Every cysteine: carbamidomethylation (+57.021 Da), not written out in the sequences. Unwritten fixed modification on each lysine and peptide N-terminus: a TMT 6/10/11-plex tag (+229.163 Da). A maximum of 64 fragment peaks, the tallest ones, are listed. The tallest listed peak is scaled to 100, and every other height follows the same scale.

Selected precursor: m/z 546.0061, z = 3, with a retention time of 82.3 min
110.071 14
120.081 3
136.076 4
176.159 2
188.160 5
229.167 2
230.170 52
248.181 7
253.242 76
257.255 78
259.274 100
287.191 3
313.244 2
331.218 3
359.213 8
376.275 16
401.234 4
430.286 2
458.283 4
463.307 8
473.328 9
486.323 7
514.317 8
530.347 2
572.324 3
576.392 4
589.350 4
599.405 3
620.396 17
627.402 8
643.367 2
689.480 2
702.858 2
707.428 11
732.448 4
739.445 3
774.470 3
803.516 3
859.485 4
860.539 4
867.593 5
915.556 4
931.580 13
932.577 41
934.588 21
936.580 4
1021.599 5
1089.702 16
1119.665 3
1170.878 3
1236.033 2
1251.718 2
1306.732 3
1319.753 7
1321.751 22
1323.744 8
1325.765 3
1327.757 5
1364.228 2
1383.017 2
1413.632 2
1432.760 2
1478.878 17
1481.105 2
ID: EVNKSPFK
How sure: fairly high, 90%
Modifications: only the fixed ones
Error: +0.0 ppm
Matched intensity: 17%
Bonds covered: 6 of 7
Neutral mass: 1634.996 Da
Fragment annotation: y1 +K 376.275, y3 +PF 620.396, y4 +S 707.428, b1 +E 359.213, b2 +V 458.283, b3 +N 572.324, a1 331.218, a2 430.286, immonium F 120.081, whole tag 230.170

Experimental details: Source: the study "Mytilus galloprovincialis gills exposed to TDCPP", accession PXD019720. The biological material was derived from Mytilus galloprovincialis. Mediterranean mussels were exposed for 7 and 28 days to seawater (control), an acetone solvent control, or 10 µg/L of the flame retardant TDCPP, and their gill proteomes were compared. Gill protein pools from the six treatments were labelled with TMT 6-plex, with one pool per treatment in each of three multiplexed experiments. Each experiment was split into eight high-pH reversed-phase fractions. Sample conditions: run type: fraction series; material: gills; mixed conditions: control, solvent control (acetone) and TDCPP 10 µg/L at 7 and 28 days; extract: high pH reversed-phase peptide fraction; fraction: fraction 7. Digestion protease: trypsin. The measurements were made on LTQ Orbitrap Elite.